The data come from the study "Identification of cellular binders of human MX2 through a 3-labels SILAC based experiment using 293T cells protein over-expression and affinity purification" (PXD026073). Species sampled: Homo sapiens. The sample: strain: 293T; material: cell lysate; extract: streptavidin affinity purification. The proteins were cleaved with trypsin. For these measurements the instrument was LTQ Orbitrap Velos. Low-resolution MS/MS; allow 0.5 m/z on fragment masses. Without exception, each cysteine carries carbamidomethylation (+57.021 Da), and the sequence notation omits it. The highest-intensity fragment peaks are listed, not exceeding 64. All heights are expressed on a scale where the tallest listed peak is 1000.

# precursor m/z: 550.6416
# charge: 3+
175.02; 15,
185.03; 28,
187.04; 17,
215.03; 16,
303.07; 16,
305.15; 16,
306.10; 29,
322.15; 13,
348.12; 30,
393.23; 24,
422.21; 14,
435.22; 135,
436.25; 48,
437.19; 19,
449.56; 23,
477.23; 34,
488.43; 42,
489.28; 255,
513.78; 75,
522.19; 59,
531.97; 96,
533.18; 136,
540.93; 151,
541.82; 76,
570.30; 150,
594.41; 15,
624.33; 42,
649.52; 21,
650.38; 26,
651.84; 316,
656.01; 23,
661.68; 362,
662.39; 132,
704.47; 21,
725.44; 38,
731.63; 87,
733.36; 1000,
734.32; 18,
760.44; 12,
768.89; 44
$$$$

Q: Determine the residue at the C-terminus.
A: Arginine, i.e. R.

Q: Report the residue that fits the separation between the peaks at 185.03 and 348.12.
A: The spacing of 163.09 matches tyrosine (Y), whose residue mass is 163.06.

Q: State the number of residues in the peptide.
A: The peptide has 13 residues.

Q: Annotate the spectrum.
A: 185.03 -> b2 | 348.12 -> b3 | 393.23 -> y6++ | 435.22 -> y10+++ | 489.28 -> y11+++ | 513.78 -> y8++ | 533.18 -> y4-H2O | 570.30 -> y9++ | 624.33 -> b5 | 651.84 -> y10++ | 733.36 -> y11++

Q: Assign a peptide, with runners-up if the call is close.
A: ALYYLQIHPQELR(+6.02), firm

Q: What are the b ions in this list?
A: b2, b3 and b5.